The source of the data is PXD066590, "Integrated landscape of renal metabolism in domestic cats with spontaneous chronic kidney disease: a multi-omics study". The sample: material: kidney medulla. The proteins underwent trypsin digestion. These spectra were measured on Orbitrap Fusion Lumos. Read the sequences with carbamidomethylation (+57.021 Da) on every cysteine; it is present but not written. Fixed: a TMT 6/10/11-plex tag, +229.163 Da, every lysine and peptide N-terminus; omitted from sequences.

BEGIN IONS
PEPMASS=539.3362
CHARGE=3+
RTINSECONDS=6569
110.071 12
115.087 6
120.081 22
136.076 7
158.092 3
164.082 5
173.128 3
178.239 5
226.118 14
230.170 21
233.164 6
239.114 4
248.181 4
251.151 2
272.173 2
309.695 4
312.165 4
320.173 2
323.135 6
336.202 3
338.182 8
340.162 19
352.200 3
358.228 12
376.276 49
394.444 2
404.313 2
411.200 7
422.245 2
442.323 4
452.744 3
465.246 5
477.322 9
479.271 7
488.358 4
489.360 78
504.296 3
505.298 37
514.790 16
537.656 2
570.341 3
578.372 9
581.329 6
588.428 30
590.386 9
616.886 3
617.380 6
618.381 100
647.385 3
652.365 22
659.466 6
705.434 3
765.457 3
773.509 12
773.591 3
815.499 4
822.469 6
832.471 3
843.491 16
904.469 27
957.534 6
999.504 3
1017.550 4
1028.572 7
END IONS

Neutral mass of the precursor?
Subtract 1.00728 from the m/z and multiply the result by 3: 1614.987 Da.

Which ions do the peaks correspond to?
120.081 is imm. F | 226.118 is int. PQ | 230.170 is tag ion | 340.162 is int. PQN | 358.228 is b1 | 376.276 is y1 | 411.200 is int. PQNA | 489.360 is y2 | 505.298 is b2 | 588.428 is y3 | 590.386 is a3 | 618.381 is b3 | 659.466 is y4 | 773.509 is y5 | 815.499 is a5 | 843.491 is b5 | 957.534 is b6 | 1028.572 is b7

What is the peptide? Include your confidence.
QFLPQNAVLK
Confidence: 99%

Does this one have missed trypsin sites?
No.